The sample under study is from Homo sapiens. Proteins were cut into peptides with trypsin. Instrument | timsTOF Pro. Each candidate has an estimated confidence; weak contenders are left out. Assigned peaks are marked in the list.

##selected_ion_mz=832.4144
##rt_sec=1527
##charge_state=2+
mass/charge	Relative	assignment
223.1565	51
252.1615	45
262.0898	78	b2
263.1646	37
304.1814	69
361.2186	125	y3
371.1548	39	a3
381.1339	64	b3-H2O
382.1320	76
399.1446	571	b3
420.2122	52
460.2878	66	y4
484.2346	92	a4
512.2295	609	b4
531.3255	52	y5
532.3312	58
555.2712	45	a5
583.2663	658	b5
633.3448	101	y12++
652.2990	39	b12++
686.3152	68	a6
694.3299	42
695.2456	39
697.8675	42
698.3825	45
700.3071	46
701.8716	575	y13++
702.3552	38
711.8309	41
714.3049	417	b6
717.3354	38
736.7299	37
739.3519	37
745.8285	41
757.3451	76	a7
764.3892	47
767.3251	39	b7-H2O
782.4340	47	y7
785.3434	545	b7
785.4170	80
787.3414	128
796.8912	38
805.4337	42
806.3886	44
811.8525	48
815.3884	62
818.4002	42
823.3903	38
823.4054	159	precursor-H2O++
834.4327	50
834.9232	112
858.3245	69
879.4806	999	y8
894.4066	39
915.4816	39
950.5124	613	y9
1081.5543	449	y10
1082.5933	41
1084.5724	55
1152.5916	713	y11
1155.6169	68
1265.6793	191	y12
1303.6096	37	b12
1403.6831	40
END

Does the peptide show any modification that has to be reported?
Yes, specifically propionamide on C2.

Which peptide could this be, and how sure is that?
SC[Propionamide]HLAMAPNHAVVSR, 99%

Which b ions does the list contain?
b2, b3, b4, b5, b6, b7 and b12.

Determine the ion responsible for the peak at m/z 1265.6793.
The peak at m/z 1265.6793 is the ion y12, which here means the last 12 residues (LAMAPNHAVVSR), charge 1+.

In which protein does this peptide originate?
Lactotransferrin (LTF, P02788), residues 607 to 621.

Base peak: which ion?
Assignment for m/z 879.4806: y8, i.e. the last 8 residues (PNHAVVSR), charge 1+.